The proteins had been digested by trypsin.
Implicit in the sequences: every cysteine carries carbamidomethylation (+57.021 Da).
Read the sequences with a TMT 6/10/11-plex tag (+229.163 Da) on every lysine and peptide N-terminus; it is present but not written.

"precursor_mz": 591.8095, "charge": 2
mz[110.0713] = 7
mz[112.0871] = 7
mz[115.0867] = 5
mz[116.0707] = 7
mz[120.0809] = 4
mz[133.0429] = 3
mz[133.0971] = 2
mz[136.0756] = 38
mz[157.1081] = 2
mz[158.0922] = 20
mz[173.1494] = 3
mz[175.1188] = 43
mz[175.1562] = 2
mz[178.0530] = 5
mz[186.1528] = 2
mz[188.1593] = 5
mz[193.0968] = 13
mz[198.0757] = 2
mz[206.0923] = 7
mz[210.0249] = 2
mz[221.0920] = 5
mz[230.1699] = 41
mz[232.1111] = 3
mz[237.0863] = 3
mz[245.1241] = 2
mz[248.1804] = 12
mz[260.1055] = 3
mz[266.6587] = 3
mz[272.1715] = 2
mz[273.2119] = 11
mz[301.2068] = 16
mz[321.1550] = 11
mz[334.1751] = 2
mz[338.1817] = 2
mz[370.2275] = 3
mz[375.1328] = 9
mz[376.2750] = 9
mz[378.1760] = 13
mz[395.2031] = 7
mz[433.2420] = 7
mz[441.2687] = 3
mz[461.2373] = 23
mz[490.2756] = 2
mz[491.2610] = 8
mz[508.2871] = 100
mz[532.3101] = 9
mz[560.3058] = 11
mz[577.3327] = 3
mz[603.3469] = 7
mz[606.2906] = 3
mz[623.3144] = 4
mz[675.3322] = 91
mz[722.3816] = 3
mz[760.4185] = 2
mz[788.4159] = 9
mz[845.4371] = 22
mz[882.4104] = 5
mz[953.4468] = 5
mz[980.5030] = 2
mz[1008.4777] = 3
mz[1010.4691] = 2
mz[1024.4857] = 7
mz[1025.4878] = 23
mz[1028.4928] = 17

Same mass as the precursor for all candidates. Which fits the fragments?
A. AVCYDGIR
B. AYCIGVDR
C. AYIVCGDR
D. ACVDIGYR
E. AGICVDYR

Candidate D, ACVDIGYR. Matches (b and y ions) = 5 for A, 3 for B, 3 for C, 13 for D and 5 for E.

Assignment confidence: 99%
Assigned peaks:
m/z 112.09: immonium R-NH3
m/z 133.04: immonium C(cam)
m/z 136.08: immonium Y
m/z 157.11: y1-H2O
m/z 158.09: y1-NH3
m/z 175.12: y1
m/z 193.10: int GY-CO
m/z 221.09: int GY
m/z 230.17: intact tag
m/z 232.11: int CV-CO
m/z 260.11: int CV
m/z 273.21: a1
m/z 301.21: b1
m/z 321.16: y2-NH3
m/z 334.18: int IGY
m/z 338.18: y2
m/z 375.13: int CVD
m/z 378.18: y3-NH3
m/z 395.20: y3
m/z 433.24: a2
m/z 461.24: b2
m/z 490.28: y4-H2O
m/z 491.26: y4-NH3
m/z 508.29: y4
m/z 532.31: a3
m/z 560.31: b3
m/z 606.29: y5-NH3
m/z 623.31: y5
m/z 675.33: b4
m/z 722.38: y6
m/z 760.42: a5
m/z 788.42: b5
m/z 845.44: b6
m/z 882.41: y7